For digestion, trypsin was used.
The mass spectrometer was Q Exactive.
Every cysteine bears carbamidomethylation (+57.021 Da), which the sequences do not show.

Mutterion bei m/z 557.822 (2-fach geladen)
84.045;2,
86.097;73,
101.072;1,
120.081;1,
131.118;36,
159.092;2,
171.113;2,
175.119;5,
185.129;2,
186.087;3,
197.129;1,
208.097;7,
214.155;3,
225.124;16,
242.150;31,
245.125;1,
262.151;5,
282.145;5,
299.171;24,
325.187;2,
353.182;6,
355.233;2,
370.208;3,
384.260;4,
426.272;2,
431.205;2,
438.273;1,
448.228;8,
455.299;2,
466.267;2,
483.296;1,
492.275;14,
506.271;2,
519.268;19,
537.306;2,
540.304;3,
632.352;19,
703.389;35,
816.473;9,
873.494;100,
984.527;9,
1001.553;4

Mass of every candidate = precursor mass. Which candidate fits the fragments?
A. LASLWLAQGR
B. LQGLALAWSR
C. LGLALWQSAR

LQGLALAWSR, labeled B. The counts of b and y ions that match are 3 for A, 12 for B and 4 for C.

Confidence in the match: very high
Explained peaks: 175.12 [y1] | 262.15 [y2] | 448.23 [y3] | 519.27 [y4] | 632.35 [y5] | 703.39 [y6] | 816.47 [y7] | 873.49 [y8] | 1001.55 [y9] | 242.15 [b2] | 299.17 [b3] | 483.30 [b5] | 245.13 [y2-17] | 431.21 [y3-17] | 984.53 [y9-17] | 492.28 [y9-18(2+)] | 225.12 [b2-17] | 282.15 [b3-17] | 466.27 [b5-17] | 214.16 [a2] | 455.30 [a5] | 171.11 [int GL] | 185.13 [int LA] | 186.09 [int QG] | 355.23 [int GLAL] | 370.21 [int QGLA] | 84.05 [immonium Q-17] | 86.10 [immonium L/I] | 101.07 [immonium Q] | 159.09 [immonium W]